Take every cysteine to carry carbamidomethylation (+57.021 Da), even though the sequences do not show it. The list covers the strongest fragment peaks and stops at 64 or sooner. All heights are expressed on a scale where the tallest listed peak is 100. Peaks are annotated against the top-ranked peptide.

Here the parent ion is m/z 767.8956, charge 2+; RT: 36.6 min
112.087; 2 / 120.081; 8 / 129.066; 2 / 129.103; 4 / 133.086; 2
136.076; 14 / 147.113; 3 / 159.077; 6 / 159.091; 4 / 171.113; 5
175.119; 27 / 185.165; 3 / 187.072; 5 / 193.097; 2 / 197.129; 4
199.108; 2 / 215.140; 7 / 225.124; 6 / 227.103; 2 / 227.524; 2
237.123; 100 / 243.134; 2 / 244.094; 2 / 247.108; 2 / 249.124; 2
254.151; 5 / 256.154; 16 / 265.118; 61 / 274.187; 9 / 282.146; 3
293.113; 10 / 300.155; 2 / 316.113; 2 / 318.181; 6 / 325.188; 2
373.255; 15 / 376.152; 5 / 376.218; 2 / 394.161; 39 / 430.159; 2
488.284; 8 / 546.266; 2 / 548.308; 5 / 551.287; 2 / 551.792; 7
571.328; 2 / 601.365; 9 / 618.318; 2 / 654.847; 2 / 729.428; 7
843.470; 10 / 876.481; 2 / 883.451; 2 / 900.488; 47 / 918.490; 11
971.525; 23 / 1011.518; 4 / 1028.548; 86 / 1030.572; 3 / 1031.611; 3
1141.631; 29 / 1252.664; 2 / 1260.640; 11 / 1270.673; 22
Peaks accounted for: 112.087 = immonium R-17; 129.066 = internal-GA; 136.076 = immonium Y; 171.113 = internal-LG; 175.119 = y(1); 215.140 = internal-EL-28; 225.124 = internal-EL-18; 237.123 = a(2); 243.134 = internal-EL; 247.108 = b(2)-18; 265.118 = b(2); 274.187 = y(2); 282.146 = internal-ELG-18; 293.113 = internal-YE; 300.155 = internal-ELG; 373.255 = y(3); 376.152 = b(3)-18; 394.161 = b(3); 488.284 = y(4); 601.365 = y(5); 729.428 = y(6); 843.470 = y(7); 900.488 = y(8); 971.525 = y(9); 1011.518 = y(10)-17; 1028.548 = y(10); 1141.631 = y(11); 1252.664 = y(12)-18; 1270.673 = y(12)
Peptide call: TYELGAGNQLDVVR
Probability: 0.99
Modifications: none
Formula: C66H107N19O23
Explained intensity: 80%
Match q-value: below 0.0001
Protein: Efflux transporter, HAE1 family, outer membrane efflux protein (MXAN_5030, Q1D2D8)
Species: Myxococcus xanthus
Neutral mass: 1533.777 Da

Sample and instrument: The biological source of the sample is Myxococcus xanthus DK 1622. Experimental condition: strain: DK1622 derivative. The proteins were cleaved with trypsin. Instrument used: Q Exactive.